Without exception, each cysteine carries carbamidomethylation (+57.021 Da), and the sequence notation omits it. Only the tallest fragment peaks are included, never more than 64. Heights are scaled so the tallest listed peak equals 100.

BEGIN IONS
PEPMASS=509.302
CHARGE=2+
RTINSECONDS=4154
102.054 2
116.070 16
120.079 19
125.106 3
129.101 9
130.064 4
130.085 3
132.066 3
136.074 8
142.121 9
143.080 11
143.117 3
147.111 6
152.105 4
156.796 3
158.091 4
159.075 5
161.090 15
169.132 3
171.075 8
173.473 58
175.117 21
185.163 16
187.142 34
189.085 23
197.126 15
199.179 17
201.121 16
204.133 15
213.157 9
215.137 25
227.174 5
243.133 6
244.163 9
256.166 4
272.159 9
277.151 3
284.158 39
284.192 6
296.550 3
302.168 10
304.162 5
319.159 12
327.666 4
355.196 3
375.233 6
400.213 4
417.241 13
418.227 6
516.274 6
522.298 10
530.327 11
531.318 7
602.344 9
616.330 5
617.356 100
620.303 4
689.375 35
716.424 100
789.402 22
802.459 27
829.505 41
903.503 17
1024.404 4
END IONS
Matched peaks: immonium E 102.054, y1-NH3 158.091, a2 161.090, b2-H2O 171.075, y1 175.117, int IV-CO 185.163, b2 189.085, int LL-CO 199.179, int SL 201.121, int IV 213.157, int LL 227.174, int LE 243.133, b3-H2O 284.158, b3 302.168, y2 304.162, y3-NH3 400.213, y3 417.241, y4 530.327, y5 617.356, y6 716.424, y7 829.505
Peptide candidates:
#1 STIVSLLER [99%]
PTMs: none
Calculated mass: 1016.5866 Da
Intensity explained: 50%
Backbone bonds with an ion: 7 of 8
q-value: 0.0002
Order not shown by the fragments: S1-T2
Apparently also in the isolation window: LTLSALVDGK (2+), giving y1 147.111, y2 204.133, b2 215.137, y3 319.159, y4 418.227, y6 602.344, y7 689.375, y8 802.459, y9 903.503

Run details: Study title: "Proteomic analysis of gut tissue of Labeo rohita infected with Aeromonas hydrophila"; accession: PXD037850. This one is from Labeo rohita. Conditions of this sample: material: intestine tissue; treatment: vehicle (PBS injection); time: 48 hours post infection. Protease for the digest: trypsin. The measurements used Orbitrap Fusion as the mass spectrometer and HCD for fragmentation.